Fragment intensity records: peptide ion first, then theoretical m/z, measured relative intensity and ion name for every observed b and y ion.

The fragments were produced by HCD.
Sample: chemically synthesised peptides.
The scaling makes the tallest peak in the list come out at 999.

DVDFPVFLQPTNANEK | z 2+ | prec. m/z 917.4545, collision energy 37
147.113 (45)(y1) 215.103 (611)(b2)
276.155 (35)(y2) 330.130 (711)(b3)
390.198 (116)(y3) 461.235 (129)(y4)
477.198 (44)(b4) 574.251 (55)(b5)
575.278 (147)(y5) 673.319 (34)(b6)
676.326 (62)(y6) 773.379 (999)(y7)
901.437 (47)(y8) 1014.521 (117)(y9)
1161.590 (164)(y10) 1260.658 (40)(y11)
1357.711 (92)(y12)

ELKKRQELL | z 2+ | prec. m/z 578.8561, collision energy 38
132.102 (210)(y1) 392.245 (305)(b6²⁺)
457.793 (389)(y7²⁺) 658.388 (499)(y5)
783.484 (332)(b6) 786.483 (999)(y6)
914.578 (892)(y7)

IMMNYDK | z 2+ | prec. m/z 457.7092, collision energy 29
147.113 (99)(y1) 245.132 (160)(b2)
262.140 (187)(y2) 425.203 (267)(y3)
539.246 (256)(y4) 670.286 (999)(y5)
801.327 (839)(y6)

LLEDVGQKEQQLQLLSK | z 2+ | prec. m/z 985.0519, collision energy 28
147.113 (174)(y1) 227.175 (259)(b2)
234.145 (739)(y2) 347.229 (482)(y3)
356.218 (70)(b3) 460.313 (525)(y4)
471.245 (405)(b4) 570.313 (286)(b5)
588.372 (304)(y5) 627.335 (61)(b6)
634.828 (81)(b11²⁺) 691.370 (99)(b12²⁺)
700.399 (227)(y12²⁺) 701.456 (237)(y6)
749.933 (999)(y13²⁺) 755.393 (668)(b7)
755.399 (668)(b13²⁺) 807.446 (422)(y14²⁺)
811.941 (542)(b14²⁺) 829.514 (93)(y7)
868.483 (190)(b15²⁺) 871.968 (638)(y15²⁺)
883.488 (191)(b8) 928.510 (100)(y16²⁺)
957.573 (255)(y8) 1012.531 (195)(b9)
1086.615 (414)(y9) 1140.589 (78)(b10)
1214.710 (388)(y10) 1268.648 (89)(b11)
1342.769 (97)(y11) 1381.732 (296)(b12)
1399.790 (543)(y12) 1509.791 (185)(b13)
1613.886 (64)(y14) 1622.875 (102)(b14)

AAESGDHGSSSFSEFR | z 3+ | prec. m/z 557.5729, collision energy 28
143.081 (406)(b2) 175.119 (86)(y1)
226.119 (150)(y3²⁺) 272.124 (83)(b3)
322.187 (90)(y2) 451.230 (56)(y3)
538.262 (264)(y4) 570.757 (182)(y10²⁺)
656.781 (165)(y12²⁺) 685.330 (151)(y5)
700.297 (746)(y13²⁺) 764.819 (999)(y14²⁺)
800.337 (308)(y15²⁺) 1003.448 (110)(y9)